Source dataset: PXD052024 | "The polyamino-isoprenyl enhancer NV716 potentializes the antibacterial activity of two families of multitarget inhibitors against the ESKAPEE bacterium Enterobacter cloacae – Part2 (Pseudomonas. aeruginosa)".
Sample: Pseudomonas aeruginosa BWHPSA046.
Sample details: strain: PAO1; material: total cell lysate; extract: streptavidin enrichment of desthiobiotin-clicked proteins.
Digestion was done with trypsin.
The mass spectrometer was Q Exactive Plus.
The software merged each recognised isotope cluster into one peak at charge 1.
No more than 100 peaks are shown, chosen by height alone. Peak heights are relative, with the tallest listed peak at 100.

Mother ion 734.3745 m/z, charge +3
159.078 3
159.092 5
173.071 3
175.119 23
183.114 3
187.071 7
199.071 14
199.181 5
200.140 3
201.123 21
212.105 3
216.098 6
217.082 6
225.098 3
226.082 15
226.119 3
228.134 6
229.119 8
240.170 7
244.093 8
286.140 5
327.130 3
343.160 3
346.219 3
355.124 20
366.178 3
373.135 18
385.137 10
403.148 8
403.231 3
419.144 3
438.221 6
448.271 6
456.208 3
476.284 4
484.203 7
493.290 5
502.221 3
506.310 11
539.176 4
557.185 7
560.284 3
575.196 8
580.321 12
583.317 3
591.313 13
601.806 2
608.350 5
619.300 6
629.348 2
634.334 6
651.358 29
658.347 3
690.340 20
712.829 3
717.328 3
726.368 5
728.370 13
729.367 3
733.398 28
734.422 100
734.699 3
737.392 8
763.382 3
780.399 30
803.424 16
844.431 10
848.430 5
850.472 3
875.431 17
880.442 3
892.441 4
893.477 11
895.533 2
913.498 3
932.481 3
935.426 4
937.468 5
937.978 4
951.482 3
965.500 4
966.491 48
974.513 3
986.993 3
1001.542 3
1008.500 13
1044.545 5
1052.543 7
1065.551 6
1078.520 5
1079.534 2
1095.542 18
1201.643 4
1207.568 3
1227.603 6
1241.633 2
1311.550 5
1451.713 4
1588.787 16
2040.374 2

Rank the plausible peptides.
EVVDAVHSYGGLVFHDVTTR
P(correct): 0.99

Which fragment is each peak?
175.119 y1, 201.123 a2, 228.134 internal GGL, 229.119 b2, 286.140 internal VDA, 438.221 y7^2, 476.284 y4, 591.313 y5, 726.368 y13^2, 728.370 y6, 729.367 y6 13C, 844.431 y15^2, 875.431 y7, 937.468 y17^2, 937.978 y17^2 13C, 974.513 y8, 986.993 y18^2, 1201.643 y11, 1227.603 b12, 1451.713 y13, 1588.787 y14

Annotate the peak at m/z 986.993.
The peak at m/z 986.993 belongs to y18^2, i.e. the last 18 residues (VDAVHSYGGLVFHDVTTR), charge 2+.

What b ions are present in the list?
b2 and b12.

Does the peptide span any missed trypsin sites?
Missed sites: 0.

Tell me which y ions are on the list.
y1, y4, y5, y6, y7, y8, y11, y13, y14, y15, y17 and y18.